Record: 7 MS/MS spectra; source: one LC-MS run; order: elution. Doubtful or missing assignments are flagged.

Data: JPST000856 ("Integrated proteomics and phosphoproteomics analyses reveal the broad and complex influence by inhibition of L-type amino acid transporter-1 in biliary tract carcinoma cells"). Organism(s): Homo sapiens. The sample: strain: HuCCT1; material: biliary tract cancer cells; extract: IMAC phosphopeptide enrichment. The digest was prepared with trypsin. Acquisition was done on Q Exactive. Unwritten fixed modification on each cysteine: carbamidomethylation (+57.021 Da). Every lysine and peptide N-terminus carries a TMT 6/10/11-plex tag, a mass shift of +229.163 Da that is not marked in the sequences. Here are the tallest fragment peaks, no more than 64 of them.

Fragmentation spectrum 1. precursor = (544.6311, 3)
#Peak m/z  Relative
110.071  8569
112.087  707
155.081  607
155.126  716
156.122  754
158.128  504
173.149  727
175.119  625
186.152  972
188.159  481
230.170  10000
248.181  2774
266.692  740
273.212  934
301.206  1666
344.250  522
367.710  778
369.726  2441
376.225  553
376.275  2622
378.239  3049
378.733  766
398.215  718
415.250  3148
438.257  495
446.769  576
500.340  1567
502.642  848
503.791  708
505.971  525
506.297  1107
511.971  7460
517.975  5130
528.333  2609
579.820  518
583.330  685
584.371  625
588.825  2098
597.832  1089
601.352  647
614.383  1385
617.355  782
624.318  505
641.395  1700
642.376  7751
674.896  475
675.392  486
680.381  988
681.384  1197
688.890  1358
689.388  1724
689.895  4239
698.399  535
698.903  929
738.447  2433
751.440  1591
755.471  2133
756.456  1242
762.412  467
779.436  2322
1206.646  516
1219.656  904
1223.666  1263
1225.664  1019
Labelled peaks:
- cleaved tag, 230.170
- imm H, 110.071
- b4, 642.376
- prec-H3PO4+++, 511.971
- b2, 415.250
- y5-H3PO4++, 378.239
- y1, 376.275
- b3, 528.333
- b5, 779.436
- y5-H3PO4, 755.471
- b1, 301.206
- a5, 751.440
- a3, 500.340
- a4, 614.383
- a1, 273.212
- y9-H3PO4++, 617.355
- y2++, 266.692
- y7-H3PO4++, 503.791
- imm R-NH3, 112.087
- internal PG, 155.081
- y6-H3PO4++, 446.769
- b9-H3PO4++, 579.820
- b5-NH3, 762.412
Rank 1: ANLNHPGS[Phospho]RK [very strong]
PTMs: phosphorylation on S8
Formula: C61[13C]8H117N20[15N]2O21P
Matched intensity: 56%
Cleavages seen: 7 of 9
Source protein: Transmembrane channel-like protein 5 (TMC5, Q6UXY8)

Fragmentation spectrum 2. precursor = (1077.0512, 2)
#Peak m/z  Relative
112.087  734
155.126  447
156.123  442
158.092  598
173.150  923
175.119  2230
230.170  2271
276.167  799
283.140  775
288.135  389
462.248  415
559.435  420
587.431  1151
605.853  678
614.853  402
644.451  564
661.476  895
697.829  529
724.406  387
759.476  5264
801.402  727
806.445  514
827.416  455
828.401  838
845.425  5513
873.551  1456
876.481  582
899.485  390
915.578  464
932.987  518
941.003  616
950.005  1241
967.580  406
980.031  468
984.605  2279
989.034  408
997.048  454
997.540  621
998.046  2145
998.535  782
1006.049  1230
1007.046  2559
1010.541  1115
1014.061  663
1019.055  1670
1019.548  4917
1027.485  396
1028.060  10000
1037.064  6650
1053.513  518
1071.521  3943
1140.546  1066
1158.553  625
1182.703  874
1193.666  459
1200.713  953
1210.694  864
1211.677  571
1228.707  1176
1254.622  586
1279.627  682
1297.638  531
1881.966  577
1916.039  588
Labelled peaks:
- prec-H3PO4++, 1028.060
- y7, 845.425
- b3, 759.476
- y9, 1071.521
- b5-H3PO4, 984.605
- cleaved tag, 230.170
- y1, 175.119
- b1, 587.431
- y10-H3PO4, 1140.546
- b7-H3PO4, 1210.694
- y7-NH3, 828.401
- y2, 276.167
- internal PGQ, 283.140
- imm R-NH3, 112.087
- b7-H3PO4++, 605.853
- b13-H3PO4++, 941.003
- y1-NH3, 158.092
- b2, 644.451
- y9-H2O, 1053.513
- b4, 915.578
- y7-H2O, 827.416
- a1, 559.435
- y3, 462.248
- internal TW, 288.135
Rank 1: KGDRS[Phospho]PEPGQTWTR [very strong]
PTMs: phosphorylation on S5
Formula: C84[13C]8H148N25[15N]2O30P
Matched intensity: 51%
Cleavages seen: 9 of 13
Source protein: Neuroblast differentiation-associated protein AHNAK (AHNAK, Q09666)

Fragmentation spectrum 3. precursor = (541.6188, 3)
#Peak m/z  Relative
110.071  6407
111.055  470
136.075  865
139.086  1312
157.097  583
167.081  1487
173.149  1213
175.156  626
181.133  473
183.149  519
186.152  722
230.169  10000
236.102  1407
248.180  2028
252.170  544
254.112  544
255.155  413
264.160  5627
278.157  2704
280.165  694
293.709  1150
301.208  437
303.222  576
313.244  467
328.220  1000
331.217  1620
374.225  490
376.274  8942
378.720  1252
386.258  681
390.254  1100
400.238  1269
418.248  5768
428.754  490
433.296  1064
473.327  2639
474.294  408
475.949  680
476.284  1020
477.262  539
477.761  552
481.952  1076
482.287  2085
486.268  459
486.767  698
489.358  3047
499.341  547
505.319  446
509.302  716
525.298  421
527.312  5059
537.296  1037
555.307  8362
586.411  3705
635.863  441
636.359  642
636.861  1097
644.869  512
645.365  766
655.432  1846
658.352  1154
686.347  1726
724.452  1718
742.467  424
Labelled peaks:
- cleaved tag, 230.169
- y1, 376.274
- b3, 555.307
- imm H, 110.071
- b2, 418.248
- a3, 527.312
- y3, 586.411
- y2, 489.358
- b3++, 278.157
- y4-H3PO4, 655.432
- b4, 686.347
- b1, 331.217
- b2-H2O, 400.238
- a4, 658.352
- y3++, 293.709
- a2, 390.254
- b3-H2O, 537.296
- y4-H3PO4++, 328.220
- a1, 303.222
- y5-H3PO4, 742.467
Rank 1: TSHMPSS[Phospho]PLK [strong]
PTMs: phosphorylation on S7
Formula: C62[13C]8H118N15[15N]2O22PS
Matched intensity: 62%
Cleavages seen: 7 of 9
Source protein: Uncharacterized bromodomain-containing protein 10 (BRD10, Q5HYC2)

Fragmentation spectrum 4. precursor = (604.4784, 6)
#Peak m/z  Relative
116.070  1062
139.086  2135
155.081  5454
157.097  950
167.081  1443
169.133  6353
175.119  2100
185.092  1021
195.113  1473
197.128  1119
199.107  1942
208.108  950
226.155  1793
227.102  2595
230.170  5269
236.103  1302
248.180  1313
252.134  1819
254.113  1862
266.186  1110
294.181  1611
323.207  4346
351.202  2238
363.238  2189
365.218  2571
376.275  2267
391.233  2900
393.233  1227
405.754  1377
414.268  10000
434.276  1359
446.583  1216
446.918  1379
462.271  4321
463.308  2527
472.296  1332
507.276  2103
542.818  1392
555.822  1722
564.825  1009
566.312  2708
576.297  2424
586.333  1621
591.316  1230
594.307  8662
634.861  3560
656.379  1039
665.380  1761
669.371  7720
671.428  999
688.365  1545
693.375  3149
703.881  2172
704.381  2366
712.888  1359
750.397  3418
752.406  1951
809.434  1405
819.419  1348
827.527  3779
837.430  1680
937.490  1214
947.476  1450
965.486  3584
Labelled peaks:
- y5++, 414.268
- b4, 594.307
- y10-H3PO4++, 669.371
- internal PV-CO, 169.133
- internal PG, 155.081
- cleaved tag, 230.170
- internal PPPVA, 462.271
- y5, 827.527
- b8, 965.486
- y9++, 634.861
- b6, 750.397
- b5, 693.375
- internal PPPV, 391.233
- a4, 566.312
- internal PE, 227.102
- internal PPVA, 365.218
- b4-H2O, 576.297
- internal PGPV, 351.202
- b3, 507.276
- y1, 175.119
- internal PT, 199.107
- internal PGP, 252.134
- a5, 665.380
- b7, 837.430
- y8++, 586.333
- internal PPV, 294.181
- internal PP, 195.113
- b8-H2O, 947.476
- internal PS-H2O, 167.081
- a7, 809.434
- y7++, 542.818
- y5-NH3++, 405.754
- y11-H3PO4++, 712.888
- b7-H2O, 819.419
- internal PPVAPE, 591.316
- b1, 393.233
- a8, 937.490
- internal PV, 197.128
- internal PS, 185.092
- internal VG, 157.097
Rank 1: YGGSVGSQPPPVAPEPGPVPSS[Phospho]PSQEPPTKR [strong]
PTMs: phosphorylation on S22
Formula: C152[13C]8H252N39[15N]2O52P
Matched intensity: 73%
Cleavages seen: 12 of 30
Source protein: UBX domain-containing protein 1 (UBXN1, Q04323)

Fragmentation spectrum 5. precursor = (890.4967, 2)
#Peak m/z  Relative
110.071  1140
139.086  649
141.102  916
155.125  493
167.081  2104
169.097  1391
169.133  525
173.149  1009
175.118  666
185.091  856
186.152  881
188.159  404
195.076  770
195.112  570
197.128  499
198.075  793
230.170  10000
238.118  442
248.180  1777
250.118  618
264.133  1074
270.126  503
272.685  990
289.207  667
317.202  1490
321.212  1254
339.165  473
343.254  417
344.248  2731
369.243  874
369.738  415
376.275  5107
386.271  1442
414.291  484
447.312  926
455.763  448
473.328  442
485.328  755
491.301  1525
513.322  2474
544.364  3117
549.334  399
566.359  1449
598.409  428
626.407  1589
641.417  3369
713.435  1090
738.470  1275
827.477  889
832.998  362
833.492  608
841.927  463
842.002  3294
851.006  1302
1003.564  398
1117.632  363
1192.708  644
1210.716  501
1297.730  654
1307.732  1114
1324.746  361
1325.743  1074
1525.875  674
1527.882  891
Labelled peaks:
- cleaved tag, 230.170
- y1, 376.275
- y2, 491.301
- b3-H3PO4, 566.359
- b1, 386.271
- y7, 1003.564
Rank 1: RPT[Phospho]LGVQLDDK [strong]
PTMs: phosphorylation on T3
Formula: C69[13C]8H133N18[15N]2O25P
Matched intensity: 26%
Cleavages seen: 4 of 10
Source protein: THO complex subunit 5 (THOC5, Q13769)

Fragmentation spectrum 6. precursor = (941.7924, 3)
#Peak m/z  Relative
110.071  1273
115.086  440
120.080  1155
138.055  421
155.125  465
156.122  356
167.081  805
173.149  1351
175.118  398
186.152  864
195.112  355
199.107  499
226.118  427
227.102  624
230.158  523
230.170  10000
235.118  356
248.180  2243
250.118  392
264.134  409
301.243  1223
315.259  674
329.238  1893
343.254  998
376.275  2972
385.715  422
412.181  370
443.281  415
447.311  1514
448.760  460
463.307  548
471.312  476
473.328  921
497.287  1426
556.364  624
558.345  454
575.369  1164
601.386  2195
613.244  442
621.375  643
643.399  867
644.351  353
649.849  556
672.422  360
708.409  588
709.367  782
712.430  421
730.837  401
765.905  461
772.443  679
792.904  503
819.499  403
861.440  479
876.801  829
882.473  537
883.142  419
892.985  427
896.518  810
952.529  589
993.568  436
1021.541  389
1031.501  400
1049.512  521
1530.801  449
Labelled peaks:
- cleaved tag, 230.170
- y1, 376.275
- y3, 601.386
- imm F, 120.080
- b1, 343.254
- b4, 643.399
- b11-H3PO4++, 709.367
- a1, 315.259
- b2, 471.312
- y5, 819.499
- y4, 672.422
Rank 1: LQTATMETSRS[Phospho]PS[Phospho]PQFAPQK [weak] or LQTATMETS[Phospho]RSPS[Phospho]PQFAPQK [very weak] or LQTATMET[Phospho]SRSPS[Phospho]PQFAPQK [very weak] or LQTAT[Phospho]METSRSPS[Phospho]PQFAPQK [very weak]
Source protein: Protein Shroom2 (SHROOM2, Q13796)

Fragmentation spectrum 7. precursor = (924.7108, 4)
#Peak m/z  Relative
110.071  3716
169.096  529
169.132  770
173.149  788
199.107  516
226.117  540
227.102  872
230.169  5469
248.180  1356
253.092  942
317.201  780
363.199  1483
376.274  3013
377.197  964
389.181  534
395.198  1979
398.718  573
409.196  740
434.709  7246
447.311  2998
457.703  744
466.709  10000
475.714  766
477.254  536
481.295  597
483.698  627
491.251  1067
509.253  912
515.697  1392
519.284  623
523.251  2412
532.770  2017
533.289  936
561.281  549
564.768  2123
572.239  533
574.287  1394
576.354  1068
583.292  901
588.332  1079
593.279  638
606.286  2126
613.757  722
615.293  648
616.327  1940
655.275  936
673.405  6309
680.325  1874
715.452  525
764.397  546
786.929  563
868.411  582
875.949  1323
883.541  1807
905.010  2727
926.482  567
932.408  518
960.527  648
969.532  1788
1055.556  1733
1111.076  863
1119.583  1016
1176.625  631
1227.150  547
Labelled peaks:
- b6-H3PO4++, 466.709
- y4, 673.405
- cleaved tag, 230.169
- imm H, 110.071
- y1, 376.274
- y2, 447.311
- y14++, 905.010
- b7-H3PO4++, 523.251
- b4-H3PO4, 680.325
- y6, 883.541
- y15++, 969.532
- y17++, 1055.556
- b6++, 515.697
- y3, 576.354
- y18++, 1119.583
- internal HD, 253.092
- b3-H3PO4, 533.289
- internal EP, 227.102
- y18-NH3++, 1111.076
- b1, 317.201
- b5-H3PO4++, 409.196
- b8-H2O++, 613.757
- y15-H2O++, 960.527
- internal QP, 226.117
- internal PYQ, 389.181
- b7++, 572.239
- b6-H3PO4, 932.408
- internal EP-CO, 199.107
Rank 1: SFS[Phospho]M[Oxidation]HDLTTIQGDEPVGQRPYQPLPEAK [strong] or S[Phospho]FSM[Oxidation]HDLTTIQGDEPVGQRPYQPLPEAK [very weak]
PTMs: phosphorylation on S3 and oxidation on M4
Formula: C154[13C]8H254N39[15N]2O53PS
Matched intensity: 58%
Cleavages seen: 12 of 27
Source protein: Receptor expression-enhancing protein 3 (REEP3, Q6NUK4)